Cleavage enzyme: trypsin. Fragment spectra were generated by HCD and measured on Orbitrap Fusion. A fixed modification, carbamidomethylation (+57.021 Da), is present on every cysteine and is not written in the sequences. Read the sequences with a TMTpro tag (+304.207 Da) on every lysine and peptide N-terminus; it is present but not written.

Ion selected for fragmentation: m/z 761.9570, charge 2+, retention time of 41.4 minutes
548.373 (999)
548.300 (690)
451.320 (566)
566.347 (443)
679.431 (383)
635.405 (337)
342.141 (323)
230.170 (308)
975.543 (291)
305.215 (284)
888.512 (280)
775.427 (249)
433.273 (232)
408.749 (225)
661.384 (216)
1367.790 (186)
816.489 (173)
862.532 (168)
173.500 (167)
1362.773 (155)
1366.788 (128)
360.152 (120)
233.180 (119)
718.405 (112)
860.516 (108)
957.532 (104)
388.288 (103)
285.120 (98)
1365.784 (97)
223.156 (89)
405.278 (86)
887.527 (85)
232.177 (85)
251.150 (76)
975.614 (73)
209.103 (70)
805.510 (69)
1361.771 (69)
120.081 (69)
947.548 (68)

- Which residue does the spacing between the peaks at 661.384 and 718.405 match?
  Difference 57.021, in line with glycine (G) (residue mass 57.021).

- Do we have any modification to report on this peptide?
  No, there is none to report.

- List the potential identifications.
  QDIGGLSPK, 99%

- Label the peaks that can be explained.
  451.320 (y1) | 548.373 (y2) | 635.405 (y3) | 805.510 (y5) | 862.532 (y6) | 975.614 (y7) | 433.273 (b1) | 548.300 (b2) | 661.384 (b3) | 718.405 (b4) | 775.427 (b5) | 888.512 (b6) | 975.543 (b7) | 957.532 (b7-H2O) | 405.278 (a1) | 860.516 (a6) | 947.548 (a7) | 305.215 (tag ion)

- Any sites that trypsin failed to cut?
  None were missed.